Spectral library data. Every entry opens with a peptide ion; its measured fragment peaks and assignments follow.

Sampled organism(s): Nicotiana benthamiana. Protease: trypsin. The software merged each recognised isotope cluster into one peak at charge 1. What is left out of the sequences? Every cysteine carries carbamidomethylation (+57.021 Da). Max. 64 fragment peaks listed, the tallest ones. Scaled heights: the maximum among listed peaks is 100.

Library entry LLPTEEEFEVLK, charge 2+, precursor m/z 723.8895
[101.071, 5]
[102.055, 3] imm(E)
[110.071, 7]
[120.081, 14] imm(F)
[128.107, 3]
[129.102, 9] y1-H2O
[130.086, 5] y1-NH3
[136.076, 8]
[143.118, 3]
[147.113, 11] y1
[155.081, 3]
[157.133, 3]
[159.092, 3]
[169.133, 3]
[171.113, 9] internal PT-CO
[173.128, 3]
[175.119, 7]
[181.097, 2] internal PT-H2O
[183.149, 3] internal LP-CO
[185.128, 4]
[185.165, 4] internal VL-CO
[187.144, 2]
[197.129, 3]
[199.108, 7] internal PT
[199.144, 3]
[199.180, 19] a2
[201.123, 4]
[211.144, 3] internal LP
[213.123, 3]
[213.160, 2] internal VL
[215.139, 3]
[226.118, 2]
[227.175, 9] b2
[228.135, 2]
[232.141, 2]
[242.150, 3]
[254.150, 2]
[260.197, 4] y2
[310.139, 2]
[326.208, 2]
[339.203, 8]
[400.230, 2]
[556.291, 2]
[635.376, 2] y5
[718.336, 2]
[764.417, 4] y6
[823.406, 7]
[862.344, 5]
[893.461, 6] y7
[936.494, 4]
[947.449, 4]
[961.415, 4]
[993.535, 9]
[1008.405, 2]
[1022.503, 18] y8
[1049.580, 4]
[1123.550, 18] y9
[1132.646, 5]
[1133.532, 3]
[1202.594, 5] y10-H2O
[1220.603, 100] y10
[1829.941, 2]
[2053.902, 3]
[2071.914, 3]
Certainty: very strong, 99%

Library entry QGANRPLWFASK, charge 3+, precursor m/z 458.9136
[101.071, 6] a1
[120.081, 16] imm(F)
[129.102, 16] y1-H2O
[130.065, 6]
[130.086, 10] y1-NH3
[141.066, 2]
[141.102, 4]
[147.113, 16] y1
[159.091, 26] imm(W)
[169.061, 3] b2-NH3
[183.149, 2]
[187.086, 3]
[201.123, 5]
[216.134, 6] y2-H2O
[219.113, 2] internal FA
[226.628, 3] y4++
[229.118, 2]
[234.145, 18] y2
[255.133, 3] b5-H2O++
[272.175, 3] internal LW-CO
[295.678, 4]
[300.171, 3] internal LW
[305.182, 16] y3
[309.119, 2]
[343.702, 4]
[390.208, 2]
[439.242, 3] internal ANRP
[452.250, 18] y4
[510.241, 34] b5-NH3
[562.272, 8]
[589.346, 2]
[590.349, 6]
[618.319, 14]
[621.302, 4] y5-NH3
[638.328, 17] y5
[686.399, 3]
[687.400, 35]
[692.384, 6]
[702.374, 2]
[703.358, 3]
[719.390, 2] b7-H2O
[720.377, 21] b7-NH3
[751.413, 3] y6
[795.426, 2]
[804.400, 5]
[848.465, 4] y7
[906.456, 8] b8-NH3
[906.468, 7]
[1004.570, 11] y8
[1024.543, 3]
[1052.541, 21] b9-H2O
[1118.610, 14] y9
[1123.577, 23] b10-H2O
[1129.580, 3]
[1148.602, 6]
[1189.646, 10] y10
[1192.604, 2]
[1210.609, 10] b11-H2O
[1228.624, 7] b11
[1246.666, 17] y11
[1330.643, 5]
[1338.701, 8]
[1356.714, 100]
[1357.701, 3]
Certainty: very strong, 99%

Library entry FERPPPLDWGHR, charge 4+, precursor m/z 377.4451
[101.060, 4]
[102.055, 4] imm(E)
[109.064, 4]
[110.071, 12] imm(H)
[111.044, 3]
[111.080, 3]
[112.087, 3] imm(R-NH3)
[113.060, 4]
[115.075, 5]
[120.081, 100] imm(F)
[123.080, 8]
[128.107, 4]
[129.102, 14]
[130.065, 6]
[130.086, 7]
[136.075, 7]
[147.113, 12]
[153.054, 3]
[159.091, 15] imm(W)
[159.113, 4]
[169.086, 5]
[175.119, 17] y1
[183.113, 3]
[183.149, 7]
[200.139, 21]
[217.113, 4] b3++
[217.629, 3]
[226.634, 10]
[228.134, 6]
[233.165, 7]
[240.632, 7]
[249.124, 3] a2
[279.170, 4]
[286.151, 4] internal ER
[288.203, 5]
[289.141, 3]
[294.181, 5]
[312.177, 4] y2
[313.657, 6]
[314.165, 5] b5++
[319.116, 4]
[359.145, 5]
[360.717, 9]
[369.199, 17] y3
[383.204, 12] internal ERP
[411.200, 4]
[414.271, 30]
[433.220, 15] b3
[502.277, 13] a4
[527.354, 17]
[530.272, 10] b4
[538.251, 10] y4-NH3
[555.278, 23] y4
[581.341, 6]
[599.330, 9]
[670.305, 21] y5
[751.407, 3]
[783.389, 9] y6
[858.365, 5]
[880.441, 5] y7
[888.474, 8]
[945.398, 3]
[977.497, 3] y8
[1044.563, 4]
Certainty: very strong, 99%

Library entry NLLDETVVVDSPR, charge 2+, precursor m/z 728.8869
[110.071, 69]
[120.081, 30]
[129.102, 30]
[136.076, 20]
[141.102, 8]
[147.113, 14]
[175.119, 18] y1
[183.113, 8]
[199.181, 9] internal LL-CO
[200.139, 70] a2
[215.139, 10]
[219.149, 8]
[227.175, 8] internal LL
[228.134, 45] b2
[233.165, 13]
[243.133, 9]
[244.165, 8]
[247.144, 10]
[257.139, 31]
[258.156, 19]
[272.172, 8] y2
[285.134, 54]
[322.154, 25]
[341.218, 29] b3
[359.203, 20] y3
[369.212, 13]
[380.208, 15]
[455.761, 17]
[474.231, 11] y4
[514.297, 8]
[573.298, 34] y5
[626.329, 9]
[627.383, 8]
[637.297, 13]
[672.368, 39] y6
[702.339, 10]
[766.338, 9]
[771.438, 24] y7
[795.429, 16]
[813.461, 11]
[815.422, 13]
[872.484, 33] y8
[879.421, 16]
[886.431, 8]
[898.459, 11]
[962.460, 11]
[969.448, 11]
[981.550, 22]
[1001.525, 34] y9
[1030.426, 12]
[1098.500, 9]
[1116.552, 100] y10
[1158.516, 10]
[1211.578, 10]
[1229.636, 76] y11
[1429.640, 8]
[1722.762, 18]
[1772.840, 9]
[1786.760, 9]
[1835.849, 41]
[1899.845, 18]
[1918.911, 12]
[1982.913, 32]
[2046.896, 7]
Certainty: very strong, 99%

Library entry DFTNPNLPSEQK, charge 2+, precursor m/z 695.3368
[101.071, 4] imm(Q)
[120.081, 9] imm(F)
[129.102, 3] y1-H2O
[147.113, 5] y1
[171.076, 3]
[175.119, 7]
[185.165, 3]
[188.103, 2] internal TN-CO
[198.087, 3] internal TN-H2O
[199.180, 15]
[201.123, 9]
[212.103, 5] internal NP
[213.159, 3]
[216.098, 6] internal TN
[221.128, 3]
[227.175, 24]
[229.118, 3]
[235.107, 34] a2
[258.144, 3] y2-NH3
[263.102, 20] b2
[272.172, 2]
[275.171, 3] y2
[290.115, 2]
[290.146, 8]
[318.145, 2]
[325.187, 4] internal PNL
[326.243, 16]
[346.139, 15] b3-H2O
[357.176, 3]
[364.149, 9] b3
[442.194, 3] internal PSEQ
[448.231, 2] y8-NH3++
[460.180, 5] b4-H2O
[491.246, 2] y4
[502.225, 11]
[513.764, 2] y9++
[538.267, 4]
[570.288, 2] y5-H2O
[588.298, 47] y5
[638.315, 2] internal PNLPSE
[677.326, 2]
[701.315, 7]
[701.393, 7]
[715.352, 16]
[785.352, 2] b7-NH3
[802.372, 3] b7
[807.373, 11]
[814.416, 2]
[815.423, 7] y7
[825.400, 3]
[843.409, 3]
[864.394, 22]
[912.477, 100] y8
[928.460, 2]
[944.475, 2]
[951.426, 39]
[992.469, 3]
[1009.494, 3] y9-NH3
[1026.519, 12] y9
[1064.510, 26]
[1100.608, 2]
[1127.569, 7] y10
[1129.558, 3]
[1163.581, 33]
Certainty: very strong, 99%